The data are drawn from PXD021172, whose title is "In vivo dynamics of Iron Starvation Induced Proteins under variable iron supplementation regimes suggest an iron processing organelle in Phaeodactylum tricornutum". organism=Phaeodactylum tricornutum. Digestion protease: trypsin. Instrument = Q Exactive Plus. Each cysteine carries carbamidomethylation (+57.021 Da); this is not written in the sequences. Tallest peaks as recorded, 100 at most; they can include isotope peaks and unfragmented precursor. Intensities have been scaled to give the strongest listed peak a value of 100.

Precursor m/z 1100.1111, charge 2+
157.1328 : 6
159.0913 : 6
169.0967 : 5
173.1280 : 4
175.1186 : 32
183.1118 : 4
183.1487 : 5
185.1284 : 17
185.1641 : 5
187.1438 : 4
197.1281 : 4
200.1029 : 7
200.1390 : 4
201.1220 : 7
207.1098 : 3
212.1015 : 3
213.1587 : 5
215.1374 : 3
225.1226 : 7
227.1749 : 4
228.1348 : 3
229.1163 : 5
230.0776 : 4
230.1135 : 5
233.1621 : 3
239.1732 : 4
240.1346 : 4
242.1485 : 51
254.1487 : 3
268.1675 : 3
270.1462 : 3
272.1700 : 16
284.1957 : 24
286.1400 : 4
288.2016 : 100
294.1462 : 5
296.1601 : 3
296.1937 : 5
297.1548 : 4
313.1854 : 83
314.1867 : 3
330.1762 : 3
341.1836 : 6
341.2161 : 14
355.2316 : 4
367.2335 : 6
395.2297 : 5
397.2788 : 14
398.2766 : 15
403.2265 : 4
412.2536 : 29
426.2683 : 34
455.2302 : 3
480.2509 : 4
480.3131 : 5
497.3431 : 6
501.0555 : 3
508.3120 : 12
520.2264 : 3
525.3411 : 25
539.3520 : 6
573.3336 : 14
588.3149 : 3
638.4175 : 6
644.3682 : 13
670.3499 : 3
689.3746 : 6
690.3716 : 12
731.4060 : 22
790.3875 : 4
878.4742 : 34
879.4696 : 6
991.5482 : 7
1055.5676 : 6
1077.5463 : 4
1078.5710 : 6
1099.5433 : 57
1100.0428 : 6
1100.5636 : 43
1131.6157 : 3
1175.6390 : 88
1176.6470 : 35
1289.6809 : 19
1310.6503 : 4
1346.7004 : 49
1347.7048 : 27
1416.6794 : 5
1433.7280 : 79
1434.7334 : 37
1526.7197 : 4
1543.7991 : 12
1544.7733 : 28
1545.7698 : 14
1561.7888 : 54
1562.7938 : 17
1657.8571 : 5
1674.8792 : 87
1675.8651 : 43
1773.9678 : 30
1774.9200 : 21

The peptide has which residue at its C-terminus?
R = arginine.

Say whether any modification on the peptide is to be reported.
No, there is none to report.

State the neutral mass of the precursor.
First m/z − 1.00728, then × 2: 2198.208 Da.

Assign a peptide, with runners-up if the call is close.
{"LQALVLQSGNPSIFSAGLDLR": "99%"}

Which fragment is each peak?
175.1186 = y1; 288.2016 = y2; 403.2265 = y3; 573.3336 = y5; 644.3682 = y6; 731.4060 = y7; 878.4742 = y8; 991.5482 = y9; 1078.5710 = y10; 1175.6390 = y11; 588.3149 = y11++; 1289.6809 = y12; 1346.7004 = y13; 1433.7280 = y14; 1561.7888 = y15; 1674.8792 = y16; 1773.9678 = y17; 242.1485 = b2; 313.1854 = b3; 426.2683 = b4; 525.3411 = b5; 638.4175 = b6; 1543.7991 = y15-H2O; 1544.7733 = y15-NH3; 1657.8571 = y16-NH3; 225.1226 = b2-NH3; 296.1601 = b3-NH3; 508.3120 = b5-NH3; 398.2766 = a4; 497.3431 = a5; 157.1328 = internal AL-CO; 173.1280 = internal SI-CO; 183.1118 = internal SI-H2O; 185.1284 = internal AL; 185.1641 = internal LV-CO; 200.1029 = internal QA; 201.1220 = internal SI; 212.1015 = internal NP; 213.1587 = internal LV; 229.1163 = internal LD; 284.1957 = internal ALV; 286.1400 = internal GLD; 341.2161 = internal VLQ; 397.2788 = internal ALVL; 412.2536 = internal QALV; 314.1867 = b3 isotope; 879.4696 = y8 isotope; 1176.6470 = y11 isotope; 1347.7048 = y13 isotope; 1434.7334 = y14 isotope; 1545.7698 = y15-NH3 isotope; 1562.7938 = y15 isotope

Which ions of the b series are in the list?
b2, b3, b4, b5 and b6.

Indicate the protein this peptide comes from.
Enoyl-CoA delta isomerase 1, mitochondrial (PHATRDRAFT_18064, B7FRZ1), residues 83 to 103.

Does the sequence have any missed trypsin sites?
No.